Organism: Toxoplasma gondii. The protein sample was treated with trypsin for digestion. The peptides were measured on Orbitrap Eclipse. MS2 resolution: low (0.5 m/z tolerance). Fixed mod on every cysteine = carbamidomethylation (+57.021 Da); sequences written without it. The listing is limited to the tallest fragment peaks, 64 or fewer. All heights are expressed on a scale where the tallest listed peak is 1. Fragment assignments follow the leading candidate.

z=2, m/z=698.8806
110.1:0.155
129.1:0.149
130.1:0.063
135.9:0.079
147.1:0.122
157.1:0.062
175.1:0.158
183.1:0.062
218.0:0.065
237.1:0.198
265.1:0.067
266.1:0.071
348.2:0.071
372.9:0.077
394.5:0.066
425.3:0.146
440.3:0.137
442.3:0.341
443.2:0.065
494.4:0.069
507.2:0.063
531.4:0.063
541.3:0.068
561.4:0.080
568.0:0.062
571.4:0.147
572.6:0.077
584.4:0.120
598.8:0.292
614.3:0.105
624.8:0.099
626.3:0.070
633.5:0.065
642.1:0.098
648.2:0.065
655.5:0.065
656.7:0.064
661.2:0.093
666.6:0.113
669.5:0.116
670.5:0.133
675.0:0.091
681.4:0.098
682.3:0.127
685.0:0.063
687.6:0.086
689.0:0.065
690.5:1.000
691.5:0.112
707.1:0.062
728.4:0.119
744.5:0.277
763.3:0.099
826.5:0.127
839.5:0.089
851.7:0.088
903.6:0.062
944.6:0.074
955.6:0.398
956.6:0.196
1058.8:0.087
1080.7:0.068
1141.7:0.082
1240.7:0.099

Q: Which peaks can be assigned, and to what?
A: 129.1 [a1], 157.1 [y1-H2O], 175.1 [y1], 425.3 [y4-NH3], 442.3 [y4], 443.2 [y4 isotope], 571.4 [y5], 584.4 [b5], 682.3 [y6-H2O], 826.5 [b7], 955.6 [b8], 956.6 [b8 isotope], 1141.7 [y10], 1240.7 [y11]

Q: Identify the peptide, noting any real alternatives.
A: RVAQELEEPLGR
ID confidence: 0.99

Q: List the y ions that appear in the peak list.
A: y1, y4, y5, y10 and y11.